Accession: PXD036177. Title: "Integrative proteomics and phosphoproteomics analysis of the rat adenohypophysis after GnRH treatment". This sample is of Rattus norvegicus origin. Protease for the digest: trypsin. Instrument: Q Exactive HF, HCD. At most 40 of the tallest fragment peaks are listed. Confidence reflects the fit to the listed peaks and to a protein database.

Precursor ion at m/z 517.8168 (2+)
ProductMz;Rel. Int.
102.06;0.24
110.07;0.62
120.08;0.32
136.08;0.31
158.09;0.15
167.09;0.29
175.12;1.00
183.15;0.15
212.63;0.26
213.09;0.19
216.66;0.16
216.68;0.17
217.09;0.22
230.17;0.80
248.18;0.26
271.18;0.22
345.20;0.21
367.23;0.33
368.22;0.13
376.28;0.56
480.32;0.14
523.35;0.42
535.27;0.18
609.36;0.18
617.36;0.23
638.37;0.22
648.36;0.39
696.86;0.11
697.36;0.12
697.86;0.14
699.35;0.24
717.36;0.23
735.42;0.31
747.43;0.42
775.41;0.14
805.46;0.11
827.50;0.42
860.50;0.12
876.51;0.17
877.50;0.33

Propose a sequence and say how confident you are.
[+229.1629]-SMSIVLR (highly likely)

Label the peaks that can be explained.
y1-17 at 158.09; y1 at 175.12; whole tag at 230.17; y2-17 at 271.18; b3 at 535.27; b4 at 648.36; b5 at 747.43

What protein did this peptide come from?
Vacuolar protein sorting 13 homolog A (Vps13a, A0A8I5ZVN0), residues 495 to 501 (not unique: other genes encoding it, 1).